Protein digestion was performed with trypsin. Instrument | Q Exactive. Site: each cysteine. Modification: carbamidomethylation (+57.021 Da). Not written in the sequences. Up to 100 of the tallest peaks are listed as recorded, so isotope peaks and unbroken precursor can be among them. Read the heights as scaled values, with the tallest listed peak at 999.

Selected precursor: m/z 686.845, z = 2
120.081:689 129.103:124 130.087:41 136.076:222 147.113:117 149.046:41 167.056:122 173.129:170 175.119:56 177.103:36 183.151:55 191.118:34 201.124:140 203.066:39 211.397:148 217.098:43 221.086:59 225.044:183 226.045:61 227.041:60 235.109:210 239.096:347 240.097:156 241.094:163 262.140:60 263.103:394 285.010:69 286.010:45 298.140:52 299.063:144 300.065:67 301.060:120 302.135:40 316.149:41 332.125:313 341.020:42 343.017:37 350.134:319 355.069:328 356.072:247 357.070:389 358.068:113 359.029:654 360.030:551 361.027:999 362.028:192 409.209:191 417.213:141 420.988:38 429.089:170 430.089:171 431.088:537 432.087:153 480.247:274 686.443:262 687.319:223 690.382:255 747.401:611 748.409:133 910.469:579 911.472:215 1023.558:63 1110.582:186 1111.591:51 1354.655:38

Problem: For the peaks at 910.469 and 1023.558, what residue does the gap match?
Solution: A gap of 113.089 fits leucine or isoleucine (L/I), residue mass 113.084.

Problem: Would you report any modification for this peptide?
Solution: None to report.

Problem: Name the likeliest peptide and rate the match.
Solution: FDSLYGPIAFDK, confident

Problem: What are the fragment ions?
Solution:
147.113: y1
262.140: y2
409.209: y3
480.247: y4
690.382: y6
747.401: y7
910.469: y8
1023.558: y9
1110.582: y10
263.103: b2
350.134: b3
129.103: y1-H2O
130.087: y1-NH3
332.125: b3-H2O
235.109: a2
173.129: internal SL-CO
201.124: internal SL
203.066: internal DS
298.140: internal DSL-H2O
316.149: internal DSL
120.081: immonium F
136.076: immonium Y
748.409: y7+i
911.472: y8+i
1111.591: y10+i